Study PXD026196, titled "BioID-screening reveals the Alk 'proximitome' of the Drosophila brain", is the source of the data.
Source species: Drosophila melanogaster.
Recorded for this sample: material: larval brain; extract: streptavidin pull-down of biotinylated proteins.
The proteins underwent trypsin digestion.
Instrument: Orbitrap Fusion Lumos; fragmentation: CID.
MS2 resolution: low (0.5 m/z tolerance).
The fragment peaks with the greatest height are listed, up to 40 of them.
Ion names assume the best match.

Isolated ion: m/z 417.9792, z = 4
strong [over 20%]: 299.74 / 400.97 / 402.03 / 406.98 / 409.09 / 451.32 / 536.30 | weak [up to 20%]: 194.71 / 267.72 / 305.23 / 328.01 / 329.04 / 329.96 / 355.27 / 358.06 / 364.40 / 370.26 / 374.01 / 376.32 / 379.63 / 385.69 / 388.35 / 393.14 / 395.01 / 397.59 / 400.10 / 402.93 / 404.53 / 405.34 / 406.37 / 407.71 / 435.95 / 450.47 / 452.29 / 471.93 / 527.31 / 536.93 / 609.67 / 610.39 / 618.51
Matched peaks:
m/z 451.32: y1
m/z 299.74: y2(2+)
m/z 471.93: b5(2+)
m/z 536.30: b6(2+)
m/z 405.34: a1
m/z 406.98: b7(3+) or b4(2+)
m/z 452.29: y1 isotope
Top candidate: K[TMTpro]NHEEEM[Oxidation]K[TMTpro]
Match probability: 0.35
Other possibilities: [TMTpro]-KNHEEEM[Oxidation]K[TMTpro] (0.25)
The doubt is over which residue is modified.
Neutral mass: 1667.888 Da